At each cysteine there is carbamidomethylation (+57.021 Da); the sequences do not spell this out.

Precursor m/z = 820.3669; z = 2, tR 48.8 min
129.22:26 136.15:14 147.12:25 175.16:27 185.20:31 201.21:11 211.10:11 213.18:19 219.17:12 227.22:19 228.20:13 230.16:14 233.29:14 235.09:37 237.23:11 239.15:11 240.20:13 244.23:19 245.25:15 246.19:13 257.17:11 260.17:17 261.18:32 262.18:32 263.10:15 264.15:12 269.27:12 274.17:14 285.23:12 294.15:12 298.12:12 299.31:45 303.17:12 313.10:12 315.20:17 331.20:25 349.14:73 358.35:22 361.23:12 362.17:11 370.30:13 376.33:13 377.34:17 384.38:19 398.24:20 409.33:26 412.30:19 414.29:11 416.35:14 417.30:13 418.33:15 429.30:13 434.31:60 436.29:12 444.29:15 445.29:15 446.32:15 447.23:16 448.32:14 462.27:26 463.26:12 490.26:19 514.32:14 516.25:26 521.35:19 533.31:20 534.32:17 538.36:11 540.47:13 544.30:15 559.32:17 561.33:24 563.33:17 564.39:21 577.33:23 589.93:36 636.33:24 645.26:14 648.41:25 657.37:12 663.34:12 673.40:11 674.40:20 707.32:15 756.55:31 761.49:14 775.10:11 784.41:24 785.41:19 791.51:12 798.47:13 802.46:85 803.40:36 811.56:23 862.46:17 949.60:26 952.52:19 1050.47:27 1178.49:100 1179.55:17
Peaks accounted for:
147.12	y1 +K
376.33	y3 +TQ
447.23	y4 +A
534.32	y5 +S
663.34	y6 +E
952.52	y8 +AW(diox)
1178.49	y10 +PE
589.93	y10 2+
235.09	b2 +M(ox)S
349.14	b4 +GG
462.27	b5 +L
559.32	b6 +P
257.17	y2-H2O
429.30	y4-H2O
516.25	y5-H2O
274.17	b3-H2O
331.20	b4-H2O
444.29	b5-H2O
434.31	a5
811.56	precursor-H2O 2+
1179.55	y10 isotope
Top hit: M(ox)SGGLPEAW(diox)ESATQK
Confidence in the match: fairly confident
Molecular formula: C68H106N18O27S; Calculated monoisotopic mass: 1638.7196 Da; Explained intensity: 29%; Cleavages seen: 10 of 14; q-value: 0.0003; Stretches of unproven order: M1-S2, A8-W9, T13-Q14

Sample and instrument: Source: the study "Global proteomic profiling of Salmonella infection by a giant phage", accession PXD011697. Conditions of this sample: organism: Salmonella enterica serovar Typhimurium; material: cells; medium: M9CA medium with glucose. The peptides result from digestion with trypsin. Instrument = Orbitrap Fusion Lumos. Fragment tolerance: 0.5 m/z.